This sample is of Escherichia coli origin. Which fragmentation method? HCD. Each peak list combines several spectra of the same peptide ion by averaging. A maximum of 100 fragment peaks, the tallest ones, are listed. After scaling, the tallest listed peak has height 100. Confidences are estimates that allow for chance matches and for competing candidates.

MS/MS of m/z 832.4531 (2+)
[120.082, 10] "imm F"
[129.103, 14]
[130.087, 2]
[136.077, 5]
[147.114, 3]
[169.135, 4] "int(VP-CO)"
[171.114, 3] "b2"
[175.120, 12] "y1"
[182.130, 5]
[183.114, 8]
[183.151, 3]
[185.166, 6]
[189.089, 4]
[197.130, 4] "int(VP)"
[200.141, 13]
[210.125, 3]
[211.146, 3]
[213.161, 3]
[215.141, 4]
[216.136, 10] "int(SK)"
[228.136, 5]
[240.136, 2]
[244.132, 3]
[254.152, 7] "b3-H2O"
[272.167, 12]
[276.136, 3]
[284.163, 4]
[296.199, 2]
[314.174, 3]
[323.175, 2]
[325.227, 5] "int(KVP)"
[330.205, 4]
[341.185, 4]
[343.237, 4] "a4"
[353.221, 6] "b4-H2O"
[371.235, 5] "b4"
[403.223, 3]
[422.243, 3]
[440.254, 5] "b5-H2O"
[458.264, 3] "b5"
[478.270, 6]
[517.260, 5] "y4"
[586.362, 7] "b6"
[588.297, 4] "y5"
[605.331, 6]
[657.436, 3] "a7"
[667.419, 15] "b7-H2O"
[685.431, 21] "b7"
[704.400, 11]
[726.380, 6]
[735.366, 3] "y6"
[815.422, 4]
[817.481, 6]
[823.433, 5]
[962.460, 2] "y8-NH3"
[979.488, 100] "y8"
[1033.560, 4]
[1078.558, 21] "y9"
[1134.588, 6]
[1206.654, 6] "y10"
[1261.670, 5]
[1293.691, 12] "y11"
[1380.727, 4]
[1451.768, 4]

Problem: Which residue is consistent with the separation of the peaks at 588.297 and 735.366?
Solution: Between the peaks lies a gap of 147.069, matching phenylalanine (F), for which the residue mass is 147.068.

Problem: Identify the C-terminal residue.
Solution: R = arginine.

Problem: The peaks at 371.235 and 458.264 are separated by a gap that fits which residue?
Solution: The match is serine (S): gap 87.029, residue mass 87.032.

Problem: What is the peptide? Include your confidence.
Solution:
  LGTVSKVPFFAPNMR (confident, 99%)

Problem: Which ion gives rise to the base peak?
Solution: The signal at m/z 979.488 corresponds to y8, namely the last 8 residues (PFFAPNMR), charge 1+.